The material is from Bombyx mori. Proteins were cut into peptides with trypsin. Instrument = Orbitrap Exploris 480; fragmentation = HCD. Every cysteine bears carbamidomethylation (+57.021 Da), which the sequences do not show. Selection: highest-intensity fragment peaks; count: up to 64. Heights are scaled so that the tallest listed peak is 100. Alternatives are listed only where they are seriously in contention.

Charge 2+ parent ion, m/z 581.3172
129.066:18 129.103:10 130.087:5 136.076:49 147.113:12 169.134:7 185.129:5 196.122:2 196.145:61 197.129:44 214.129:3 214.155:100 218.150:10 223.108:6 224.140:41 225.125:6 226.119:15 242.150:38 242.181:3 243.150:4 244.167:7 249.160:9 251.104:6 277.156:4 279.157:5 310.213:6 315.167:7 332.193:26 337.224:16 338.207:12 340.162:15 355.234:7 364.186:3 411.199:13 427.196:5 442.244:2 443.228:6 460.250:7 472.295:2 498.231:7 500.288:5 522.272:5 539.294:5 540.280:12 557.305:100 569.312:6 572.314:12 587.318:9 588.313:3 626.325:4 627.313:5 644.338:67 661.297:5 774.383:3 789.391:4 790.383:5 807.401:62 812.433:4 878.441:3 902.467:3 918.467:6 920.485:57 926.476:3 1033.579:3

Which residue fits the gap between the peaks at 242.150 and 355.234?
Subtraction gives 113.084, which matches the residue mass of leucine or isoleucine (L/I) (113.084).

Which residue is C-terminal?
Lysine [K].

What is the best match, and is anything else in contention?
#1 QIIYSPQNAK | 0.99

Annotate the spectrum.
y1-H2O (129.10) | y1-NH3 (130.09) | immonium Y (136.08) | y1 (147.11) | a2 (214.16) | y2 (218.15) | int. YS-CO (223.11) | b2-H2O (224.14) | b2-NH3 (225.13) | int. PQ (226.12) | b2 (242.15) | int. IY-CO (249.16) | int. YS (251.10) | int. IY (277.16) | y5^2 (279.16) | y3-NH3 (315.17) | y3 (332.19) | b3-H2O (337.22) | b3-NH3 (338.21) | int. PQN (340.16) | b3 (355.23) | int. IYS (364.19) | int. PQNA (411.20) | int. SPQN (427.20) | y4-H2O (442.24) | y4-NH3 (443.23) | y4 (460.25) | b4-H2O (500.29) | y5-NH3 (540.28) | y5 (557.31) | precursor-H2O^2 (572.31) | b5-H2O (587.32) | y6-H2O (626.33) | y6-NH3 (627.31) | y6 (644.34) | y7-H2O (789.39) | y7 (807.40) | b7-H2O (812.43) | y8-H2O (902.47) | y8 (920.49) | b8-H2O (926.48) | y9 (1033.58)

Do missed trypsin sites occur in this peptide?
No missed cleavages.